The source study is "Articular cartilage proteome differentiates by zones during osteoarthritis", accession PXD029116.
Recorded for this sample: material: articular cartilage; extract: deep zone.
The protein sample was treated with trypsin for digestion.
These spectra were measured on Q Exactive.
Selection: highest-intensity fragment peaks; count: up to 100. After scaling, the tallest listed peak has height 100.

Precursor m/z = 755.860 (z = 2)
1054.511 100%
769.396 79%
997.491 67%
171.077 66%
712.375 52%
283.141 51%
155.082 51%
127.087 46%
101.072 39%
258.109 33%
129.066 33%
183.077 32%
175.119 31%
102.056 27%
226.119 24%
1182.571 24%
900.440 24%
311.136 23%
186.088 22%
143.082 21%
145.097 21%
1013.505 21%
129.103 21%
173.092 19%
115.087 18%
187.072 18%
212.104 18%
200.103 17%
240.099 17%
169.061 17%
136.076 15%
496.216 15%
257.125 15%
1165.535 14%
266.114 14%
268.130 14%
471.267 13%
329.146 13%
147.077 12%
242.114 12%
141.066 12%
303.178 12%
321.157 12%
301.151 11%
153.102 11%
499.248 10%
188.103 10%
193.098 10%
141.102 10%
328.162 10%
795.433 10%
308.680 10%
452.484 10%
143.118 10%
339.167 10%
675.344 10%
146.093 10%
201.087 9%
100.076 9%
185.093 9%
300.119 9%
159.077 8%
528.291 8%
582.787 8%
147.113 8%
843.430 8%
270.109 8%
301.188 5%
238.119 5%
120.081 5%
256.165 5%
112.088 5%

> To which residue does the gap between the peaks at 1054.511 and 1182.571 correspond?
Between the peaks lies a gap of 128.060, matching glutamine (Q), for which the residue mass is 128.059.

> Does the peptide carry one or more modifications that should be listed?
No modifications to list.

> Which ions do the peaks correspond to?
175.12  y1 +R
303.18  y3 +GA
471.27  y5 +PA
528.29  y6 +G
712.38  y8 +PS
769.40  y9 +G
900.44  y10 +M
997.49  y11 +P
499.25  y11++
1054.51  y12 +G
1182.57  y13 +Q
201.09  b2 +EA
258.11  b3 +G
329.15  b4 +A
1165.54  y13-NH3
582.79  y13-H2O++
183.08  b2-H2O
240.10  b3-H2O
311.14  b4-H2O
496.22  b6-H2O
102.06  a1
173.09  a2
301.15  a4
127.09  int. GP-CO
129.07  int. AG
155.08  int. GP
185.09  int. PS
186.09  int. QG
200.10  int. AQ
226.12  int. GPA
242.11  int. GPS
257.13  int. GAQ
283.14  int. QGP
328.16  int. AGAQ
339.17  int. PSGP
101.07  imm Q
112.09  imm R-NH3

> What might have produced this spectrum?
EAGAQGPMGPSGPAGAR
Chance of being right: 99%
Next best: nothing close

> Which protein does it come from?
Collagen alpha-1(II) chain (COL2A1, P02458), residues 1090 to 1106.

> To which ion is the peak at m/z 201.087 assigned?
m/z 201.087 is labelled b2, which refers to the first 2 residues (EA), charge 1+.